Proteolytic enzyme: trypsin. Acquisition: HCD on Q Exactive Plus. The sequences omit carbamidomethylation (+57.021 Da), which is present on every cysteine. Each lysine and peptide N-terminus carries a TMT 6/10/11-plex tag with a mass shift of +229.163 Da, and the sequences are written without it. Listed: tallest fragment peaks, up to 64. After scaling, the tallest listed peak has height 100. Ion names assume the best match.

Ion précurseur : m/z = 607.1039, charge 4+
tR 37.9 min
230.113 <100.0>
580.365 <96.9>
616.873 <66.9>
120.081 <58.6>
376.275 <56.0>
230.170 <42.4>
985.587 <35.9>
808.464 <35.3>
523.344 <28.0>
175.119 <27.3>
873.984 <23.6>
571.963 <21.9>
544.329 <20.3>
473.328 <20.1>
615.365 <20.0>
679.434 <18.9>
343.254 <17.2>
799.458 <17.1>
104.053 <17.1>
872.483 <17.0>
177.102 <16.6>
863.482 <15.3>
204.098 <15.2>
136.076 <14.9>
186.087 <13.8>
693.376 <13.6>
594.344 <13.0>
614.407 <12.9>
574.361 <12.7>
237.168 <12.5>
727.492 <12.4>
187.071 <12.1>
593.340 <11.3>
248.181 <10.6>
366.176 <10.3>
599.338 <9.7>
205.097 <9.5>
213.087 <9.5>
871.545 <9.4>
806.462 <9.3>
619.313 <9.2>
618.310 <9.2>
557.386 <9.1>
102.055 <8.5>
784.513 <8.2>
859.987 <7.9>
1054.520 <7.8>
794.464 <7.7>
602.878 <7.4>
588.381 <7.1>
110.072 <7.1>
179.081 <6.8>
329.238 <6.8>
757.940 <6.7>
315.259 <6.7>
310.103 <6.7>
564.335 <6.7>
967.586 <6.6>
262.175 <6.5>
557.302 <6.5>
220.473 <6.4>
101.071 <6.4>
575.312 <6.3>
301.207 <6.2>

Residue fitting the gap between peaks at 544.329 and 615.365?
Gap of 71.036 observed, consistent with residue mass 71.037 for alanine (A).

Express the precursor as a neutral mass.
2424.386 Da, calculated as (m/z − 1.00728) × 4.

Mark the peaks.
y1 376.275
y2 523.344
y2 2+ 262.175
y3 580.365
y4 679.434
b1 329.238
b3 544.329
b4 615.365
b7 2+ 616.873
b11 2+ 757.940
b12 2+ 808.464
b13 2+ 873.984
b12-H2O 2+ 799.458
internal GF-CO 177.102
internal AGG 186.087
internal GF 205.097
imm(M) 104.053
imm(F) 120.081
imm(Y) 136.076
whole tag 230.170

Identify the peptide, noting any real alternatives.
VNTAPYKPAGGTMVGFK
Reliability: almost certain, 99%
Alternative assignments: -

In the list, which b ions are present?
b1, b3, b4, b7, b11, b12 and b13.

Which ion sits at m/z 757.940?
The identity of the m/z 757.940 peak is b11 2+: the first 11 residues (VNTAPYKPAGG), charge 2+.

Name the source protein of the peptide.
PEGA domain-containing protein (E8L03_03875, A0ABX6NKT9), residues 293 to 309 (other genes whose proteins hold it: 1).